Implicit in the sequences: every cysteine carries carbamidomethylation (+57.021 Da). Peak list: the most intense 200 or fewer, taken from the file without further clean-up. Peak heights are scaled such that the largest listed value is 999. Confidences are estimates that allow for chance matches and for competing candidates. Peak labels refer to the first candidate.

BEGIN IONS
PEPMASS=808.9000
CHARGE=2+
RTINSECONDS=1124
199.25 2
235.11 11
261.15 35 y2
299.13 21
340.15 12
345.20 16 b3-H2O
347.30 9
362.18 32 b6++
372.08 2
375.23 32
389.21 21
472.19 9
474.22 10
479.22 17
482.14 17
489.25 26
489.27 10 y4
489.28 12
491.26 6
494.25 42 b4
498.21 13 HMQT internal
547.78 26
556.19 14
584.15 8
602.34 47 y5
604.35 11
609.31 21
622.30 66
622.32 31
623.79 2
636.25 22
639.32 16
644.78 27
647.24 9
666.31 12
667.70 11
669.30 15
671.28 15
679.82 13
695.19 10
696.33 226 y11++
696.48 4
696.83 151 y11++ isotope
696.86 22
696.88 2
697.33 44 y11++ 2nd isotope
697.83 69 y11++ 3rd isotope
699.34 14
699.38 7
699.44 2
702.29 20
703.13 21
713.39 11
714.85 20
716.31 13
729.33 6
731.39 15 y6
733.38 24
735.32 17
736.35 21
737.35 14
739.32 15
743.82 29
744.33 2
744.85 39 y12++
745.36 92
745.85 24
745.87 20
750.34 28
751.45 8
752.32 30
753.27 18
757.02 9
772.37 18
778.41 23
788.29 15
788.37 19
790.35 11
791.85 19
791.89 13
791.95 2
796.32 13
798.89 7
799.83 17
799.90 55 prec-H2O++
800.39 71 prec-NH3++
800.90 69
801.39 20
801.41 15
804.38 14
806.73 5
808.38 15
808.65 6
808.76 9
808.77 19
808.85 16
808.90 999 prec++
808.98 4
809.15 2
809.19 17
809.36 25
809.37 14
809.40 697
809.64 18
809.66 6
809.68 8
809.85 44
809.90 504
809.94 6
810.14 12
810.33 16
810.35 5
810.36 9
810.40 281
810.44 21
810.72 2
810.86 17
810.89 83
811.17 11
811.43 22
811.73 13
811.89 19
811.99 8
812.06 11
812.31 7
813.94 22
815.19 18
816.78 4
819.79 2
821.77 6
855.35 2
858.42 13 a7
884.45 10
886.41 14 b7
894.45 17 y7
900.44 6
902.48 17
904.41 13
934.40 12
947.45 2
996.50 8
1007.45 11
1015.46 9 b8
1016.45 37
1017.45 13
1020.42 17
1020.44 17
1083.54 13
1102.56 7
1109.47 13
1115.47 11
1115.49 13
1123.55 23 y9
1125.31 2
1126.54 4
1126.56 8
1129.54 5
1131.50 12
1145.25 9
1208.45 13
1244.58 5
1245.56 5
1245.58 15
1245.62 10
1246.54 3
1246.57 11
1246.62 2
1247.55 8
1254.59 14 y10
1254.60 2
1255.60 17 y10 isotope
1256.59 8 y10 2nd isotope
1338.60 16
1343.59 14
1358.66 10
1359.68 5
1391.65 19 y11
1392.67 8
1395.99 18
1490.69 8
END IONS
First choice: KPHMQTYEIDLNK (confident)
PTMs: none | Chemical formula: C71H113N19O22S | Monoisotopic mass: 1615.8028 Da | Explained intensity: 35% | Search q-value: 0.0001 | Measured neutral mass: 1615.785 Da | Cleavage: one end was not made by the enzyme | Order not shown by the fragments: Q5-T6, D10-L11, N12-K13

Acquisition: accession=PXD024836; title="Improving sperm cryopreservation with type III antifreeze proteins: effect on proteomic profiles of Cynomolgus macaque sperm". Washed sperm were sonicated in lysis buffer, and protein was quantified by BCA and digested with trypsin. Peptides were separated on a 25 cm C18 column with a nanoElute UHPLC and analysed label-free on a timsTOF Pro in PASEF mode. Experimental condition: organism: Macaca fascicularis; material: sperm. The peptides result from digestion with trypsin. MS used: timsTOF Pro.